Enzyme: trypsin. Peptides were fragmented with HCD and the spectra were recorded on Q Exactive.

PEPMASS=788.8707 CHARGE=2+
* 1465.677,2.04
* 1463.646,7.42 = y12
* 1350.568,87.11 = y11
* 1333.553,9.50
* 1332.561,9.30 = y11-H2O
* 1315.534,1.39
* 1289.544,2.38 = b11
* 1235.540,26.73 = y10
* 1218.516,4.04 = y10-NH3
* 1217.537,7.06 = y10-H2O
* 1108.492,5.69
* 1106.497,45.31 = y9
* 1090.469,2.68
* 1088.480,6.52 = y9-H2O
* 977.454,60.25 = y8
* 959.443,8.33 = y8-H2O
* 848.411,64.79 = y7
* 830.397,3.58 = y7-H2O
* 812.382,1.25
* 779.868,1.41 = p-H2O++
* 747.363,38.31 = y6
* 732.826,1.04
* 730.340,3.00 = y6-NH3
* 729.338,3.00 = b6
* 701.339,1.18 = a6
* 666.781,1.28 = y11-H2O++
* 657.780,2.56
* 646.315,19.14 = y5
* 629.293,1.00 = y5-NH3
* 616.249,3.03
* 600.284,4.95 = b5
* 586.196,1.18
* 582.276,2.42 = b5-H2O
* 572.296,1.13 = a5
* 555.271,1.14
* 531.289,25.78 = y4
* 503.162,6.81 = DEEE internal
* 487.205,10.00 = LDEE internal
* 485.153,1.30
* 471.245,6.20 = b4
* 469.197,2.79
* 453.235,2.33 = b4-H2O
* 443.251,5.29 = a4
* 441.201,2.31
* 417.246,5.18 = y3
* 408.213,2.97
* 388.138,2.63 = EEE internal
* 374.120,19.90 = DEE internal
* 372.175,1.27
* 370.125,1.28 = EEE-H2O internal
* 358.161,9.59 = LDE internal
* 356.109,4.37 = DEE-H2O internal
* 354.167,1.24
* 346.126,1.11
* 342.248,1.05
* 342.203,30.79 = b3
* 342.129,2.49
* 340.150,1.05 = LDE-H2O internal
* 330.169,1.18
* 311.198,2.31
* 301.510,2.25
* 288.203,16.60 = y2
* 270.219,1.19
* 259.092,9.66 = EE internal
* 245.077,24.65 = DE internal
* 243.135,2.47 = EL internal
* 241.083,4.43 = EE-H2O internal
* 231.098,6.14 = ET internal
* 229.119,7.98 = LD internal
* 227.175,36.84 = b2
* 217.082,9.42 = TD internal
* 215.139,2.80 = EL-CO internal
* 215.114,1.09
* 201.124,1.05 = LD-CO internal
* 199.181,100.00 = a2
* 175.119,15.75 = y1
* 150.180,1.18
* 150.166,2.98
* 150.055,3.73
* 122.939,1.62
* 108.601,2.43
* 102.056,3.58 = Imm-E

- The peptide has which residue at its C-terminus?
  Arginine [R].

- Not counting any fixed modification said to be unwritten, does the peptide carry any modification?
  No reportable modification.

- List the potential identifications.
  LLDEEETTDNELR
Confidence in the match: secure

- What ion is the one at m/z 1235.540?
  The peak at m/z 1235.540 is assigned to y10, which represents the last 10 residues (EEETTDNELR), charge 1+.

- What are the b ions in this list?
  b2, b3, b4, b5, b6 and b11.

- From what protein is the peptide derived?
  Programmed cell death 6-interacting protein (PDCD6IP, Q5ZJ70, Gallus gallus), residues 461 to 473.